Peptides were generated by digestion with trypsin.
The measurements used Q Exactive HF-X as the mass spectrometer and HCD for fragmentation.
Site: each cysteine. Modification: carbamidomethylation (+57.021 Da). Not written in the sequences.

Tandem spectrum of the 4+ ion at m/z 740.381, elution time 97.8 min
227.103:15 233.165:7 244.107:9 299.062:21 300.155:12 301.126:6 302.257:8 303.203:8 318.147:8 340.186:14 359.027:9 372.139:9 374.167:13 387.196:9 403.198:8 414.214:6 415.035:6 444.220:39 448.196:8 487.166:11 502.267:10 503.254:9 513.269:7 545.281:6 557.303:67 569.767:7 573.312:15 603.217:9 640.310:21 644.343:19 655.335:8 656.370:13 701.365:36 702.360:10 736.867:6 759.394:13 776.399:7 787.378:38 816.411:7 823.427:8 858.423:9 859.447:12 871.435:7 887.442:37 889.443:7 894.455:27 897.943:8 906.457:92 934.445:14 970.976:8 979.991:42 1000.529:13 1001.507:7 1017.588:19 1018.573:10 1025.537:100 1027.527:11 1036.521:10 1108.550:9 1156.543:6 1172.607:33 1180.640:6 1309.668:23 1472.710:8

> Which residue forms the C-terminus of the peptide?
Arginine, symbol R.

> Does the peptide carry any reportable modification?
Modified: yes (oxidation on M3).

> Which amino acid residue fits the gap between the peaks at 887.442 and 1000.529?
Subtraction gives 113.087, which matches the residue mass of leucine or isoleucine (L/I) (113.084).

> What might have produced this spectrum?
VAM[+15.9949]LAAAGWIFPEIYHFPGNTVLGPDR (99%)

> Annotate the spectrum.
227.103 (internal PE) | 244.107 (internal GW) | 318.147 (b_3) | 340.186 (internal PEI) | 387.196 (y_3) | 403.198 (internal AM[+15.9949]LA) | 414.214 (internal IYH) | 444.220 (y_4) | 448.196 (internal YHF) | 502.267 (b_5) | 513.269 (y_10²⁺) | 557.303 (y_5) | 573.312 (b_6) | 640.310 (internal PEIYH) | 644.343 (b_7) | 655.335 (y_12²⁺) | 656.370 (y_6) | 701.365 (b_8) | 736.867 (y_13²⁺) | 787.378 (internal PEIYHF) | 859.447 (a_9) | 887.442 (b_9) | 897.943 (y_16-NH3²⁺) | 906.457 (y_16²⁺) | 970.976 (y_17-H2O²⁺) | 979.991 (y_17²⁺) | 1000.529 (b_10) | 1025.537 (y_10) | 1027.527 (y_18-H2O²⁺) | 1036.521 (y_18²⁺) | 1172.607 (y_11) | 1309.668 (y_12) | 1472.710 (y_13)

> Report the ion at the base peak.
m/z 1025.537 = y_10; the last 10 residues (PGNTVLGPDR), charge 1+.